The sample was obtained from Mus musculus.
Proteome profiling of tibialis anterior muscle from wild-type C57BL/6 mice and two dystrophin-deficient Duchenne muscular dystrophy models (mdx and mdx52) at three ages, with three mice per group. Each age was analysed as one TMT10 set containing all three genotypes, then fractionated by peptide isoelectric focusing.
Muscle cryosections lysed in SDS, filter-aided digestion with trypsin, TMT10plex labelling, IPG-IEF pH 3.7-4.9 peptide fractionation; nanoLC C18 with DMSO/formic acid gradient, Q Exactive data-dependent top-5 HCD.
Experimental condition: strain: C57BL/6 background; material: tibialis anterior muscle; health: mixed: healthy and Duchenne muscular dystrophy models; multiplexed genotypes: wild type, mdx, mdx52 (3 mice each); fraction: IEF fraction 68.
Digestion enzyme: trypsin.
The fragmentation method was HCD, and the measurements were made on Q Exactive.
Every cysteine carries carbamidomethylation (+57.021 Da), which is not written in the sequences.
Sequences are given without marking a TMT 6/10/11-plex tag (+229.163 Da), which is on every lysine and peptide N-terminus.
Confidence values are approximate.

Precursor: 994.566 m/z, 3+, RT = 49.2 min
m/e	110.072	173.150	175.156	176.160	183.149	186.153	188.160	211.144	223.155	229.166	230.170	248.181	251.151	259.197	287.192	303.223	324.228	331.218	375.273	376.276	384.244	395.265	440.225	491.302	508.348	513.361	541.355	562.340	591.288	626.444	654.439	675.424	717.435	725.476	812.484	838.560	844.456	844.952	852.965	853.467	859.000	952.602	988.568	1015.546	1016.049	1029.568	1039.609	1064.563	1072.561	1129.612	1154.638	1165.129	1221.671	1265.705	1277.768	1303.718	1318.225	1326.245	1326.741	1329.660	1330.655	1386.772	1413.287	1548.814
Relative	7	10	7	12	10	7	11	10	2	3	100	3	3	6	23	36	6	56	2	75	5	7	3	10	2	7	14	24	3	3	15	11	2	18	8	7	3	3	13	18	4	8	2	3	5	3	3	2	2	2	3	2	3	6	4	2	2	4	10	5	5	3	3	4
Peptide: TPILAINPIDRPGEPENLHIADK (almost certain)
Share of listed intensity explained: 82%
Backbone bonds with an ion: 15 of 22
Protein: Titin (Ttn, A2ASS6)
Precursor neutral mass: 2980.676 Da
Order not shown by the fragments: P2-I3, P8-D10, P12-E14, P15-E16, N17-L18
Fragment matches: {"110.072": "immonium H", "183.149": "internal-PI-CO", "211.144": "internal-PI", "223.155": "internal-LH-CO", "230.170": "intact tag", "251.151": "internal-LH", "303.223": "a1", "324.228": "internal-PIL", "331.218": "b1", "376.276": "y1", "395.265": "internal-PILA", "440.225": "internal-RPGE", "491.302": "y2", "508.348": "internal-PILAI", "513.361": "a3", "541.355": "b3", "562.340": "y3", "591.288": "internal-PENLH", "626.444": "a4", "654.439": "b4", "675.424": "y4", "717.435": "b11 2+", "725.476": "b5", "812.484": "y5", "838.560": "b6", "844.456": "y13-NH3 2+", "844.952": "y13-NH3 2+ iso1", "852.965": "y13 2+", "853.467": "y13 2+ iso1", "859.000": "b14 2+", "952.602": "b7", "988.568": "precursor-H2O 3+", "1015.546": "y16 2+", "1016.049": "y16 2+ iso1", "1039.609": "y7", "1072.561": "y17 2+", "1265.705": "y9", "1277.768": "b10", "1303.718": "b22 2+", "1326.245": "y22 2+", "1326.741": "y22 2+ iso1", "1548.814": "y12"}